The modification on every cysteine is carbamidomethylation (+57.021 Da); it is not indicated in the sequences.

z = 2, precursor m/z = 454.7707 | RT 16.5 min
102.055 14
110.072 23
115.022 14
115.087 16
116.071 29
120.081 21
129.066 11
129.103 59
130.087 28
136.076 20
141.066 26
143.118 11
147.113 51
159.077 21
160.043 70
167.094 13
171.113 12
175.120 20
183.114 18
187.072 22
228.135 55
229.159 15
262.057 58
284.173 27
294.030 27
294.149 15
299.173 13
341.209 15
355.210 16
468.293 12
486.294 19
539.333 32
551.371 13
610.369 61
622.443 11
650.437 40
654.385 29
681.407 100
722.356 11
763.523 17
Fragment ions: y1 +K at 147.113, y2 +H at 284.173, y4 +AL at 468.293, y5 +A at 539.333, y1-H2O at 129.103, y1-NH3 at 130.087, immonium H at 110.072
Best match: QIQAALHK
ID confidence: 50%
Next best: QLQAALHK (prob. 50%)
Mass alone cannot separate the I and L versions.
Observed mass: 907.527 Da

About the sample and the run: The sample comes from Mus musculus. Conditions of this sample: strain: C2C12; material: cells; treatment: lactate; dose: 50 mM; extract: anti-lactyl-lysine immunoprecipitation. The peptides come from proteins digested with trypsin. Acquisition details: instrument Orbitrap Exploris 480, fragmentation HCD.